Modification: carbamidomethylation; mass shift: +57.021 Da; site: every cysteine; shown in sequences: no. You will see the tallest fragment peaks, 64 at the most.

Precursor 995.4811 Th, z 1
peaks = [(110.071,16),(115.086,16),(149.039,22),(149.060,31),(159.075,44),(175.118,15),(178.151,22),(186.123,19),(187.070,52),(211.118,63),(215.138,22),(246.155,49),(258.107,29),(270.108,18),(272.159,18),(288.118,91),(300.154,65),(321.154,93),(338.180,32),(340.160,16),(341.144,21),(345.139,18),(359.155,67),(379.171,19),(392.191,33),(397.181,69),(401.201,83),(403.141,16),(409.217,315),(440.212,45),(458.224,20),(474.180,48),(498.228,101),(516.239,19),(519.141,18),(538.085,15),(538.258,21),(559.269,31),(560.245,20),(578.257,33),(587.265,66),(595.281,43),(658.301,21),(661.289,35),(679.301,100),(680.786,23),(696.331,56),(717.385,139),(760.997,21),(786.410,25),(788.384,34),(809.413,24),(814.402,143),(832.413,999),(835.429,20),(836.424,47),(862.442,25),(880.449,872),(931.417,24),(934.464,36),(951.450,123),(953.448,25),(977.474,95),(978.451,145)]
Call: DAITGEARY (high)
Elemental formula: C42H66N12O16
Theoretical neutral mass: 994.4720 Da
Mass error: +1.9 ppm
Backbone bonds with an ion: 8 of 8
Order not shown by the fragments: none
What each peak is:
y8	880.449
y3	409.217
parent-NH3	978.451
b8	814.402
y6-NH3	679.301
internal-TGE	288.118
b4	401.201
internal-TGEA	359.155
b6	587.265
b3	300.154
y6	696.331
b2	187.070
b5-H2O	440.212
a2	159.075
y5	595.281
y5-NH3	578.257
y2	338.180
a6	559.269
internal-GEA	258.107
a8	786.410
y8-H2O	862.442
y7	809.413
internal-IT	215.138
b7	658.301
y4	538.258
b5	458.224
a3	272.159
internal-TGE-H2O	270.108

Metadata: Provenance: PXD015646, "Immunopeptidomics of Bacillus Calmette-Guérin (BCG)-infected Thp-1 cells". The study looks for mycobacterial peptides presented by HLA molecules on THP-1 macrophages infected with BCG, to find new tuberculosis vaccine antigens. HLA class I (W6/32) peptides were eluted from infected cells under several conditions (live or heat-killed BCG, with or without IFN-gamma plus anti-IL10, harvested at 1 or 7 days). Each sample was split into two HPLC fraction pools. Which protease was used? None; the peptides were measured undigested. What were the spectra measured on? Orbitrap Fusion Lumos.